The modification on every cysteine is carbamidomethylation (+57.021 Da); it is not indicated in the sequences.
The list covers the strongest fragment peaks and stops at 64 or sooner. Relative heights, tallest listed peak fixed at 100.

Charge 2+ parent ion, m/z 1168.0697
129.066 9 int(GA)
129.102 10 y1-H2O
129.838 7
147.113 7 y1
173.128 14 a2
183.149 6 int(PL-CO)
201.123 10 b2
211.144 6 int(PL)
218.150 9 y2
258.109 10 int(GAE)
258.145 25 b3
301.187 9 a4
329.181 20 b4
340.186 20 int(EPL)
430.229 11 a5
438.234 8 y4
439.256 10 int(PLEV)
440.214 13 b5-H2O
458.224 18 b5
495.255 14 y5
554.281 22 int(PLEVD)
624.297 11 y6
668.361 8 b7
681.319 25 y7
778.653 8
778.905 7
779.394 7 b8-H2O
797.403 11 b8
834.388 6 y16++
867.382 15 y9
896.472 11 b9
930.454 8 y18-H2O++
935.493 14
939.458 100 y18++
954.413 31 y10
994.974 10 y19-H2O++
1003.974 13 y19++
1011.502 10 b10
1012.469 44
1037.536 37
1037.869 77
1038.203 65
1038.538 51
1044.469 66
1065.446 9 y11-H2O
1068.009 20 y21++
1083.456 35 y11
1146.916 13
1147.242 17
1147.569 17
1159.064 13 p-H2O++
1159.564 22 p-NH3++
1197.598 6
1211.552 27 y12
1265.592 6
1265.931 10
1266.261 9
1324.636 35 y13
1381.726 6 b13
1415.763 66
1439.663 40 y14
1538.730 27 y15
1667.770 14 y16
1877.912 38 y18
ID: SLGAEPLEVDLKESGEGQ[+0.9840]GGYAK
Probability correct: 0.99
Calculated mass: 2334.1227 Da | Mass error: +0.9 ppm | Share of listed intensity explained: 61% | From protein: NAD(P) transhydrogenase, mitochondrial (NNT, Q13423) | Organism: Homo sapiens | Precursor neutral mass: 2334.125 Da | Stretches of unproven order: S1-L2, P6-L7, G15-E16, G20-Y21

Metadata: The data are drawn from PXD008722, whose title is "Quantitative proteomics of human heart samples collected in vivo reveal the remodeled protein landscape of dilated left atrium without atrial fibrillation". Derived from Homo sapiens. The sample: material: right atrium biopsy; clinical group: mitral valve regurgitation; fraction: 4. Peptides were produced with trypsin as the protease. The mass spectrometer used was Q Exactive, with HCD as the fragmentation method.